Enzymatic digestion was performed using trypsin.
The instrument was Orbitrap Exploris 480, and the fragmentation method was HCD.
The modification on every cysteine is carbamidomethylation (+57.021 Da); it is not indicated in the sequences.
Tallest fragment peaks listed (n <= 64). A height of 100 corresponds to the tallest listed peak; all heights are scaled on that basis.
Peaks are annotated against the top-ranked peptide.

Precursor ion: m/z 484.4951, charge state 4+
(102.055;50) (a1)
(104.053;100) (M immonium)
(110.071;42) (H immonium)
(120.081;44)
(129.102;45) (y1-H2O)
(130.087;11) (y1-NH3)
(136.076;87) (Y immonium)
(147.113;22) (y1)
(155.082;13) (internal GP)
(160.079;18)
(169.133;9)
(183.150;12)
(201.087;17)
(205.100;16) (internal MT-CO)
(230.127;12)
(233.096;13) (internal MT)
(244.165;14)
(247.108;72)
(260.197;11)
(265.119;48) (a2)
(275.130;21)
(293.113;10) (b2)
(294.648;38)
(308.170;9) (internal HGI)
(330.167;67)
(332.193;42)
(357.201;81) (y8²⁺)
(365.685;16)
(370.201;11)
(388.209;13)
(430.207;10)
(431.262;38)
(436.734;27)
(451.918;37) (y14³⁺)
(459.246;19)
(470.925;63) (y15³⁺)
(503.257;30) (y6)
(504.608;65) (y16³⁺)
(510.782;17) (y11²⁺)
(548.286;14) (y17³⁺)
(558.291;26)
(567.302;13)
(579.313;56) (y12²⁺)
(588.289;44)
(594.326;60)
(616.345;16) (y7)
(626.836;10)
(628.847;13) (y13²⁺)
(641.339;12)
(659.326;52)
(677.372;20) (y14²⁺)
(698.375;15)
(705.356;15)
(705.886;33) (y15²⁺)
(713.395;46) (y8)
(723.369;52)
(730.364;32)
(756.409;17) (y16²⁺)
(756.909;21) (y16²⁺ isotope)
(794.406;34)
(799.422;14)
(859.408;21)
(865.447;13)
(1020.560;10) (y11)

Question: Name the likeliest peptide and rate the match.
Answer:
1. EYMTGPVHGIHPLANGGGK, 99%
Probably co-isolated: HHLAEAAEYVGQK (3+), giving 332.193 is y3, 388.209 is b3, 431.262 is y4, 459.246 is b4, 588.289 is b5, 594.326 is y5, 659.326 is b6, 723.369 is y6, 730.364 is b7, 794.406 is y7, 859.408 is b8, 865.447 is y8